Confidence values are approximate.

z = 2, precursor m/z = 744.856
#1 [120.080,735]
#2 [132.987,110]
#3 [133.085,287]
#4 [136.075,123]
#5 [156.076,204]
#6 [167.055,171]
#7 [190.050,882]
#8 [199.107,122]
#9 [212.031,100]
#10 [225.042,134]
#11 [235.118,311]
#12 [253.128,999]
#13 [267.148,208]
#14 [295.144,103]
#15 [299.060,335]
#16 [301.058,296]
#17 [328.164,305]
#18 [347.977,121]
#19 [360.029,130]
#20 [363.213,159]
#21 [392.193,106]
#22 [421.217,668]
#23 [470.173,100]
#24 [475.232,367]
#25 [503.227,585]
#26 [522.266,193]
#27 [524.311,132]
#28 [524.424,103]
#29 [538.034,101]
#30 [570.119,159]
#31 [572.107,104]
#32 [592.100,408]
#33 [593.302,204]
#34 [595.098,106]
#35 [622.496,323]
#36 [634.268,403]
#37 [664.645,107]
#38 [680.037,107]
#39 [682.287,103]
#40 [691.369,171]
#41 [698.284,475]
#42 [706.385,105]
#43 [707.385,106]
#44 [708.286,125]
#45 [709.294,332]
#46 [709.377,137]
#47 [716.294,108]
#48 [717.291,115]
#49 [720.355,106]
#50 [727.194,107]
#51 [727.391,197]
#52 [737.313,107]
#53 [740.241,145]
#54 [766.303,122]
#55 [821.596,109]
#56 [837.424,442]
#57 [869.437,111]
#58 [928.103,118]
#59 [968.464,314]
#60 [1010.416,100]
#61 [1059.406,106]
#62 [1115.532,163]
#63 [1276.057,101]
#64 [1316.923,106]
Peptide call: EPFFMMIATPAPH
Conf.: very strong
Other contenders: none in contention
Elemental formula: C70H101N15O17S2
Calculated mass: 1487.6941 Da
Explained intensity: 39%
Backbone bonds with an ion: 9 of 12
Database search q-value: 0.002
Source protein: N-acetylglucosamine-6-sulfatase (GNS, P15586)
Location: 223-235
Precursor neutral mass: 1487.697 Da
Residues whose order the peaks leave open: E1-F3, P10-A11
Fragment ions: 253.13 -> y2; 120.08 -> immonium F; 421.22 -> y4; 503.23 -> b4-H2O; 837.42 -> y8; 634.27 -> b5-H2O; 968.46 -> y9; 235.12 -> y2-H2O; 156.08 -> y1; 593.30 -> y6; 522.27 -> y5; 1115.53 -> y10; 199.11 -> a2; 392.19 -> PFF internal; 706.39 -> y7

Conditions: Taxon: Homo sapiens. The workflow contained no protease digestion step. Instrument: LTQ Orbitrap, HCD.